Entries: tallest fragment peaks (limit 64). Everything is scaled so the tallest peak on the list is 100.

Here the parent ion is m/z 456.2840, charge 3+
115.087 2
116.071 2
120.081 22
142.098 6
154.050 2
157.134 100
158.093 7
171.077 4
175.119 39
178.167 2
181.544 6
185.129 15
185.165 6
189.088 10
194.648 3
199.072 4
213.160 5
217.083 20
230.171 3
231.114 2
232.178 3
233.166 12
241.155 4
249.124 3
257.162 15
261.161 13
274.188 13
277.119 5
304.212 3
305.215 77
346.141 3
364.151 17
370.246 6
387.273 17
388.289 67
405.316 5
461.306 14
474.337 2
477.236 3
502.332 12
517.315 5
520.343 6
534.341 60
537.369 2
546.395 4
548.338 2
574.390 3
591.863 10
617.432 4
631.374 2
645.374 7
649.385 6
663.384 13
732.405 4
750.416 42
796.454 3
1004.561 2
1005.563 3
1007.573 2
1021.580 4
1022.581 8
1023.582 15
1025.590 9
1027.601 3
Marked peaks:
a2: 157.13
tag ion: 305.22
y4: 534.34
y6: 750.42
y1: 175.12
imm. F: 120.08
int. SE: 217.08
y3: 387.27
int. SEF: 364.15
b2: 185.13
y2-NH3: 257.16
y5: 663.38
int. FL: 261.16
y2: 274.19
int. FL-CO: 233.17
int. K(tmtpro)S-H2O: 502.33
int. SE-CO: 189.09
y7++: 591.86
y5-H2O: 645.37
y1-NH3: 158.09
int. K(tmtpro)S: 520.34
y3-NH3: 370.25
int. LV-CO: 185.17
int. K(tmtpro)SE: 649.39
y4-NH3: 517.32
int. EF: 277.12
int. LV: 213.16
y6-H2O: 732.41
int. SE-H2O: 199.07
int. LK(tmtpro): 546.40
b3: 617.43
int. K(tmtpro)SEF: 796.45
int. EF-CO: 249.12
int. SEFL: 477.24
int. SEF-H2O: 346.14
int. K(tmtpro)SE-H2O: 631.37
Best candidate: ALK(tmtpro)SEFLVR
Assignment confidence: very strong, 99%
Mods: a TMTpro tag on K3 | Monoisotopic mass: 1365.8305 Da | Precursor mass error: -0.2 ppm | Explained intensity: 76% | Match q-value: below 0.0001

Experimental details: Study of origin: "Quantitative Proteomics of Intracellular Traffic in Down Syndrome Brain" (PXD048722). The biological source of the sample is Mus musculus. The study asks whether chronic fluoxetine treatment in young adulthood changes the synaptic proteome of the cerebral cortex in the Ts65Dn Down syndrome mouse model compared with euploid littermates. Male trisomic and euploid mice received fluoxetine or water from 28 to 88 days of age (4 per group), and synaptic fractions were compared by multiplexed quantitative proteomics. The sample: strain: Ts65Dn x B6C3F1 offspring; material: cerebral cortex synaptic fraction; extract: Triton-insoluble synaptic fraction. Enzymatic digestion was performed using trypsin. Acquired on Orbitrap Fusion.